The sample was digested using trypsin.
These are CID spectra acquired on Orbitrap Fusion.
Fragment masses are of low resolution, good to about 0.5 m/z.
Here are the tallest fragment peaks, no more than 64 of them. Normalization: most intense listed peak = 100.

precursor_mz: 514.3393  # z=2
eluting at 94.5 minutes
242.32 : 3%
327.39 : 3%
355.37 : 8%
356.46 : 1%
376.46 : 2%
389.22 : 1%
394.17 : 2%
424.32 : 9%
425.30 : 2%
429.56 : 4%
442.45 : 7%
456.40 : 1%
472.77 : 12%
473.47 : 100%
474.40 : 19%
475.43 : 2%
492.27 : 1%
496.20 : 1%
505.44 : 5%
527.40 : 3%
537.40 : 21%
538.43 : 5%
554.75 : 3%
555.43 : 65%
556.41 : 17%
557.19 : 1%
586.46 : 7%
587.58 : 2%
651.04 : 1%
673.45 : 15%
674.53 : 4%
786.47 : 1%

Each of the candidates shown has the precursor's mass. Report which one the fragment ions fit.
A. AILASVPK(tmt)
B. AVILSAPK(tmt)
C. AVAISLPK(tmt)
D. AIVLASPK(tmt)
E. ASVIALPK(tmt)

Answer: C
Ion types: b and y; matched: 4 for A, 4 for B, 11 for C, 3 for D and 5 for E.

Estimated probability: 0.99
Annotated peaks: y2 at 473.47; b6 at 555.43; b6-18 at 537.40; y2 iso1 at 474.40; b6 iso1 at 556.41; y4 at 673.45; b5-18 at 424.32; b4 at 355.37; b5 at 442.45; y3 at 586.46; b6-18 iso1 at 538.43; precursor-18(2+) at 505.44; y6(2+) at 429.56; y4 iso1 at 674.53; a4 at 327.39; b3 at 242.32; a6 at 527.40; b5-18 iso1 at 425.30; y1 at 376.46; y5(2+) at 394.17; y3 iso1 at 587.58; b4 iso1 at 356.46